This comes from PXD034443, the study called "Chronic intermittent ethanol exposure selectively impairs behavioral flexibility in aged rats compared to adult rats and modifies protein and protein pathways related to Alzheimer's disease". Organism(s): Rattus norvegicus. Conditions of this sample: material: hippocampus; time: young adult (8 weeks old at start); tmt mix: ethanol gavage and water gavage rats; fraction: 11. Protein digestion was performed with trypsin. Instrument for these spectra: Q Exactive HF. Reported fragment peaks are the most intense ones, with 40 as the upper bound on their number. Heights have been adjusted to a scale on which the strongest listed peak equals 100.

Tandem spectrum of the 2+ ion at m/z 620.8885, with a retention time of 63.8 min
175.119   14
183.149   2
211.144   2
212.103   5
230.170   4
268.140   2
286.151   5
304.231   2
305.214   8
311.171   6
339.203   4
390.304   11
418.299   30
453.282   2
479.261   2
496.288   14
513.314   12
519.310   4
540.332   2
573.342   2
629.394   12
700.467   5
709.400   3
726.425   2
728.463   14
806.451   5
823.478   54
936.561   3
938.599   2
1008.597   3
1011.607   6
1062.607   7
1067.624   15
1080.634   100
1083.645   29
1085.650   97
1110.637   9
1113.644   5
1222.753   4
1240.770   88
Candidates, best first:
1) (+304.21)-LPNVPLQR (confidence 0.99)
Modified residues: a TMTpro tag on the N-terminus
Precursor error: +0.0 ppm
Matched intensity: 49%
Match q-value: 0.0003
Precursor neutral mass: 1239.762 Da
Peaks accounted for:
175.119   14 y1
183.149   2 unassigned
211.144   2 unassigned
212.103   5 unassigned
230.170   4 unassigned
268.140   2 unassigned
286.151   5 y2-NH3
304.231   2 unassigned
305.214   8 intact tag
311.171   6 internal PNV
339.203   4 internal PLQ
390.304   11 a1
418.299   30 b1
453.282   2 unassigned
479.261   2 unassigned
496.288   14 y4-NH3
513.314   12 y4
519.310   4 unassigned
540.332   2 unassigned
573.342   2 unassigned
629.394   12 b3
700.467   5 a4
709.400   3 y6-NH3
726.425   2 y6
728.463   14 b4
806.451   5 y7-NH3
823.478   54 y7
936.561   3 unassigned
938.599   2 b6
1008.597   3 unassigned
1011.607   6 unassigned
1062.607   7 unassigned
1067.624   15 unassigned
1080.634   100 unassigned
1083.645   29 unassigned
1085.650   97 unassigned
1110.637   9 unassigned
1113.644   5 unassigned
1222.753   4 unassigned
1240.770   88 p